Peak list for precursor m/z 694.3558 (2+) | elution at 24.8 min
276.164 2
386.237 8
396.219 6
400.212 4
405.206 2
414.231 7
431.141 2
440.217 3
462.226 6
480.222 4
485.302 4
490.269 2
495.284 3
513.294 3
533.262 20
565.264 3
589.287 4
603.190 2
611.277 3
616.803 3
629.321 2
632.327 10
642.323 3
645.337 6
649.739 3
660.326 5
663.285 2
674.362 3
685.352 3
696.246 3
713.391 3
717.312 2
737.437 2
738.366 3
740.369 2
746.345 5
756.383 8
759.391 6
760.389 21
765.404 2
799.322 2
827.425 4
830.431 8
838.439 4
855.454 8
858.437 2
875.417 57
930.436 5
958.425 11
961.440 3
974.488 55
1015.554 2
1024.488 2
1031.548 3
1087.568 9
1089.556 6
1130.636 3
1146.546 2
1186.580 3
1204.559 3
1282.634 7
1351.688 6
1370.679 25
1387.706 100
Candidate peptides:
* VGGSIVDQVAGETR 0.99
PTMs: none | Elemental formula: C57H98N18O22 | Mass error: -9.5 ppm | Bond coverage: 9 of 13 | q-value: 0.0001 | Species: Periconia digitata | Measured neutral mass: 1386.697 Da | Order taken from the database: V1-S4, T13-R14
Annotated peaks:
ion	m/z
y2+	276.164
a5+	386.237
b5-H2O+	396.219
y3+	405.206
b5+	414.231
y4+	462.226
a6+	485.302
b6-H2O+	495.284
b6+	513.294
y5+	533.262
y6+	632.327
precursor-H2O++	685.352
b8-H2O+	738.366
b8+	756.383
y7+	760.389
b9+	855.454
y8+	875.417
y9+	974.488
y10+	1087.568
precursor+	1387.706

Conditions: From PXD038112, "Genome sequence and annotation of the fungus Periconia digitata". In terms of species, the sample is from Periconia digitata. Sample conditions: strain: Y3 (CNCM I-4278); material: mycelium. Peptides were generated by digestion with trypsin. These spectra were measured on timsTOF Pro.